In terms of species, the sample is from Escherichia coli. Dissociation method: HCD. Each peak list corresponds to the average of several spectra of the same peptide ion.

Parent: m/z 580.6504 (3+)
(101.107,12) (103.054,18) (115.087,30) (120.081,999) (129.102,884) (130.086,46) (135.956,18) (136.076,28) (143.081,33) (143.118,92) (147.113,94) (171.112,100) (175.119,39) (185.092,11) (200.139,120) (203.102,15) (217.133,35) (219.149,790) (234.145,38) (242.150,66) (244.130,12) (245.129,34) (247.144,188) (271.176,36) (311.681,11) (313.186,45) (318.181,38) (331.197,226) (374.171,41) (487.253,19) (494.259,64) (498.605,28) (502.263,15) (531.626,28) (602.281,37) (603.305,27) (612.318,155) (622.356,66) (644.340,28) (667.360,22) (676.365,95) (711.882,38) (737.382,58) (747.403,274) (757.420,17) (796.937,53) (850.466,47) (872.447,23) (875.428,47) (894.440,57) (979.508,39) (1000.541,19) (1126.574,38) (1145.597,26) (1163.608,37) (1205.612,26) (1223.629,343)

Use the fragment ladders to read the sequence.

The neutral mass of the precursor (m/z 580.6504, 3+) is 1738.929 Da.

y series (read from the C-terminus; start 19.018, water plus a proton):
y1 147.113: +128.095 = K
y2 234.145: +87.032 = S
y3 331.197: +97.052 = P
y4 494.259: +163.062 = Y
y5 622.356: +128.097 = K
y6 737.382: +115.026 = D
y7 850.466: +113.084 = L/I
y8 979.508: +129.042 = E
y9 1126.574: +147.066 = F
y10 1223.629: +97.055 = P
Gap between the last y ion and the whole peptide (MH+): 516.31 = a gap (residues unknown)

In the b series, reading runs from the N-terminus and begins at a proton (1.007):
b2 247.144: +246.137 = perhaps F + V (order unknown)
b3 318.181: +71.037 = A

Joining the ladders at b 318.181 and y 1223.629: 199.13 = perhaps A + K (order unknown)

Together the steps give [246.137]A[199.13]PFELDKYPSK, with each open stretch written as its mass. Mass does not tell L from I, so L stands for either.

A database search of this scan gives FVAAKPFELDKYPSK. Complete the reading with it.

Gap 246.137 -> FV (246.137)
Gap 199.13 -> AK (199.132)
Peptide mass: 1738.929 Da (calculated).

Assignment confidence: 0.99
Marked peaks: K immonium 101.107, internal AA-28 115.087, F immonium 120.081, y1-18 129.102, y1-17 130.086, Y immonium 136.076, internal AA 143.081, internal VA-28 143.118, y1 147.113, internal VA 171.112, internal PS 185.092, internal AK 200.139, internal PF-28 217.133, a2 219.149, y2 234.145, internal VAA 242.150, internal DK 244.130, internal PF 245.129, b2 247.144, internal AAK 271.176, y5^2+ 311.681, y3-18 313.186, b3 318.181, y3 331.197, internal PFE 374.171, internal PFEL 487.253, y4 494.259, y13^3+ 498.605, internal KPFE 502.263, y14^3+ 531.626, internal PFELD 602.281, y10^2+ 612.318, y5 622.356, y11-18^2+ 667.360, y11^2+ 676.365, y12^2+ 711.882, y6 737.382, y13^2+ 747.403, y14^2+ 796.937, y7 850.466, y8 979.508, y9 1126.574, y10-18 1205.612, y10 1223.629